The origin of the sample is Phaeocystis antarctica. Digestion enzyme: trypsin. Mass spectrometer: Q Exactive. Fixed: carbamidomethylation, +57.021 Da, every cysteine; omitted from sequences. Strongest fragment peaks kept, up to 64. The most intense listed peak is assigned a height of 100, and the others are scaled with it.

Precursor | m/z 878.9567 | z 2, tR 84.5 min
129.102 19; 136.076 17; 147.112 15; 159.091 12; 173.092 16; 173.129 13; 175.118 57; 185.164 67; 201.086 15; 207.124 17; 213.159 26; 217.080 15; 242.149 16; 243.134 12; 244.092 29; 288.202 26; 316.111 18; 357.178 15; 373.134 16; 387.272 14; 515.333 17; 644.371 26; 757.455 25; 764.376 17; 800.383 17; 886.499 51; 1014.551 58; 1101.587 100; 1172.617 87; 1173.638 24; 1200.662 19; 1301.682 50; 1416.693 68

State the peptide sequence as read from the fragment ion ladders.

Charge 2+ and m/z 878.9567 put the neutral mass of the precursor at 1755.899 Da.

From a start of water plus a proton (19.018), the y ions read from the C-terminal end:
y1 175.118: +156.100 = R
y2 288.202: +113.084 = L/I
y3 387.272: +99.070 = V
y4 515.333: +128.061 = Q
y5 644.371: +129.038 = E
y6 757.455: +113.084 = L/I
y7 886.499: +129.044 = E
y8 1014.551: +128.052 = Q
y9 1101.587: +87.036 = S
y10 1172.617: +71.030 = A
y12 1416.693: +244.076 = a gap (could be D + E, or M(+15.99) + P, in either order)
MH+ - last y ion: 340.21 = an unassigned stretch

Together the steps give (340.21 Da)(244.076 Da)ASQELEQVLR, with each open stretch written as its mass. Any L could be I.

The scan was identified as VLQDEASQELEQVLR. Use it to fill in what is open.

340.21 Da is VLQ, whose residues add up to 340.211.
244.076 Da is DE, whose residues add up to 244.070.
The peptide's calculated mass is 1755.900 Da.

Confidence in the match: secure
Annotation: {"175.118": "y1 +R", "288.202": "y2 +L", "387.272": "y3 +V", "515.333": "y4 +Q", "644.371": "y5 +E", "757.455": "y6 +L", "886.499": "y7 +E", "1014.551": "y8 +Q", "1101.587": "y9 +S", "1172.617": "y10 +A", "1416.693": "y12 +DE", "213.159": "b2 +VL", "185.164": "a2", "173.092": "EA-28 internal", "201.086": "EA internal", "242.149": "LQ internal", "243.134": "EL internal", "244.092": "QD internal", "316.111": "DEA internal", "357.178": "LQD internal", "373.134": "QDE internal"}